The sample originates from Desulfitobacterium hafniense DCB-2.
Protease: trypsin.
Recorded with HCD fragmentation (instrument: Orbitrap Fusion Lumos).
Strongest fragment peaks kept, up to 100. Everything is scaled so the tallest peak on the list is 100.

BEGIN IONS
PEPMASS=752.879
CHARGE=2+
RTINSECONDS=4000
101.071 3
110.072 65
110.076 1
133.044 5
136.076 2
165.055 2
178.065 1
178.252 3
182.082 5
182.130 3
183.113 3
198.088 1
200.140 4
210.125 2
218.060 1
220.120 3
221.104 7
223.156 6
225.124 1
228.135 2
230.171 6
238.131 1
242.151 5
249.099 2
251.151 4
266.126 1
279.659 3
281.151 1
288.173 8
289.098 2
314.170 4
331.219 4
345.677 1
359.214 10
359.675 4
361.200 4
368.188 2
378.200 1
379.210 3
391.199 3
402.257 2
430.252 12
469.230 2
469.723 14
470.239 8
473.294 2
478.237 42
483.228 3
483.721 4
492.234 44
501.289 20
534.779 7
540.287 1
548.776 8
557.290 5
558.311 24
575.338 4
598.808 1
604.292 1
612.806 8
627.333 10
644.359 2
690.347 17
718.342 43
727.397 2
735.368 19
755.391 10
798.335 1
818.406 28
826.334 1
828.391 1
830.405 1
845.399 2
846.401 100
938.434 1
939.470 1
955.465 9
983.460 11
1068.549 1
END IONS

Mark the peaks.
182.08 → y1
281.15 → y2
359.21 → b1
430.25 → b2
501.29 → b3
558.31 → b4
718.34 → b5
846.40 → b6
983.46 → b7
492.23 → b7++
548.78 → b8++
612.81 → b9++
391.20 → y3-H2O
828.39 → b6-H2O
483.23 → b7-H2O++
483.72 → b7-NH3++
604.29 → b9-NH3++
331.22 → a1
402.26 → a2
473.29 → a3
690.35 → a5
818.41 → a6
955.47 → a7
200.14 → int QV-CO
218.06 → int GC[+57.0215]
223.16 → int HI-CO
228.14 → int QV
238.13 → int QH-CO
242.15 → int IQ
251.15 → int HI
266.13 → int QH
289.10 → int C[+57.0215]Q
379.21 → int QHI
101.07 → imm. Q
110.07 → imm. H
133.04 → imm. C(cam)
136.08 → imm. Y
230.17 → cleaved tag

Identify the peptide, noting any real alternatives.
[+229.1629]-EAAGC[+57.0215]QHIQVY
Conf.: confident

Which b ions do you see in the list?
b1, b2, b3, b4, b5, b6, b7, b8 and b9.